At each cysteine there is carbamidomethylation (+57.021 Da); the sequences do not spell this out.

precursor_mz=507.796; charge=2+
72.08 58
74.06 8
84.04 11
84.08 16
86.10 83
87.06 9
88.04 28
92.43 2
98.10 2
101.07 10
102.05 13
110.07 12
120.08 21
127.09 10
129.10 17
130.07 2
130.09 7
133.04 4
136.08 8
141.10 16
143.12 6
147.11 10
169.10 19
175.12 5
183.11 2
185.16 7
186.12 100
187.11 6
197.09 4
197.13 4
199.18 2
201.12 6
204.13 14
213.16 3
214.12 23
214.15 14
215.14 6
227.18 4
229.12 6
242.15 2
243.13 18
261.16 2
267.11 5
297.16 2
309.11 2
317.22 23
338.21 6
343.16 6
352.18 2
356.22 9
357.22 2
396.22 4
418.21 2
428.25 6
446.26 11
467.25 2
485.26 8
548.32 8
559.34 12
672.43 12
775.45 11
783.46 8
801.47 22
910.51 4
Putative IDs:
- NVELLELGK | 0.99
Explained intensity: 68%
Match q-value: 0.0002
Order not shown by the fragments: N1-V2
Assignments:
72.08 58 immonium V
74.06 8 ?
84.04 11 immonium E-H2O
84.08 16 immonium K-NH3
86.10 83 immonium L/I
87.06 9 a1
88.04 28 ?
92.43 2 ?
98.10 2 ?
101.07 10 ?
102.05 13 immonium E
110.07 12 ?
120.08 21 ?
127.09 10 ?
129.10 17 y1-H2O
130.07 2 ?
130.09 7 y1-NH3
133.04 4 ?
136.08 8 ?
141.10 16 ?
143.12 6 ?
147.11 10 y1
169.10 19 ?
175.12 5 ?
183.11 2 ?
185.16 7 ?
186.12 100 a2
187.11 6 y2-NH3
197.09 4 b2-NH3
197.13 4 ?
199.18 2 internal-LL-CO
201.12 6 internal-VE-CO
204.13 14 y2
213.16 3 ?
214.12 23 b2
214.15 14 ?
215.14 6 internal-EL-CO
227.18 4 internal-LL
229.12 6 internal-VE
242.15 2 ?
243.13 18 internal-EL
261.16 2 ?
267.11 5 ?
297.16 2 ?
309.11 2 ?
317.22 23 y3
338.21 6 ?
343.16 6 b3
352.18 2 ?
356.22 9 ?
357.22 2 ?
396.22 4 ?
418.21 2 ?
428.25 6 y4-H2O
446.26 11 y4
467.25 2 ?
485.26 8 internal-ELLE
548.32 8 ?
559.34 12 y5
672.43 12 y6
775.45 11 ?
783.46 8 y7-H2O
801.47 22 y7
910.51 4 ?

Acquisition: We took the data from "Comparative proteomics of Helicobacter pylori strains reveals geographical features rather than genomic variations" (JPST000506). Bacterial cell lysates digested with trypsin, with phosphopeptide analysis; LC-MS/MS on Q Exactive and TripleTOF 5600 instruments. Sample details: organism: Helicobacter pylori. Proteins were subjected to digestion with trypsin.